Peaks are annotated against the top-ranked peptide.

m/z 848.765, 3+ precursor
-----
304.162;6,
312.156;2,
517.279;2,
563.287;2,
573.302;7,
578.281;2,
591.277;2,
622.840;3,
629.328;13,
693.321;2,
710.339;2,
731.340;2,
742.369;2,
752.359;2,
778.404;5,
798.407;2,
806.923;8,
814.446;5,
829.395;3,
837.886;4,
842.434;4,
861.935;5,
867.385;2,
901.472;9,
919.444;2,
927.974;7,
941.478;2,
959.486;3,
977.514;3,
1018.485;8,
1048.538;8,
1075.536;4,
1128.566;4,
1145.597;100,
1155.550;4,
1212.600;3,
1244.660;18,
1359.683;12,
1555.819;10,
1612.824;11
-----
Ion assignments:
304.162,y2
629.328,y5
814.446,y7
901.472,y8
1048.538,y9
1145.597,y10
573.302,y10 2+
1244.660,y11
622.840,y11 2+
1359.683,y12
1555.819,y14
778.404,y14 2+
1612.824,y15
806.923,y15 2+
927.974,y17 2+
977.514,y18 2+
591.277,b6
1128.566,y10-NH3
798.407,y15-NH3 2+
861.935,y16-H2O 2+
919.444,y17-NH3 2+
563.287,a6
312.156,PVD internal
517.279,PFSGK internal
Peptide call: AEFSGVVNQGPVDVPFSGKPLDER (prob. 0.99)
PTMs: none
Monoisotopic mass: 2543.2656 Da
Intensity explained: 83%
Observed mass: 2543.273 Da
Termini: one end was not made by the enzyme
Order not shown by the fragments: A1-V6, N8-Q9, P11-V12, G18-K19, P20-D22, E23-R24

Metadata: The study's record names Homo sapiens and Toxoplasma gondii RH. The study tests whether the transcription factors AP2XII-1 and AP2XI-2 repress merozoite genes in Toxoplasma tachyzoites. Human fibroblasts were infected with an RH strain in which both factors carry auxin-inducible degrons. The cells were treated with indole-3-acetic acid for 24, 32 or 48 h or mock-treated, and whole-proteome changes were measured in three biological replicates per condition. Infected human fibroblasts were lysed in cell lysis buffer. Proteins were stacked on a NuPAGE gel and digested in-gel with trypsin. NanoLC-MS/MS used a 200 cm µPAC column, a 360-min gradient and a Q Exactive HF. Conditions of this sample: strain: RH AP2XII-1 mAID / AP2XI-2 mAID; material: infected human foreskin fibroblast cells; genotype: AP2XII-1 and AP2XI-2 conditional double knockdown (auxin-inducible degron); treatment: indole-3-acetic acid (AP2 depletion); time: 48 h; medium: DMEM with 10% fetal bovine serum. Cleavage enzyme: trypsin. Data were collected on Q Exactive HF.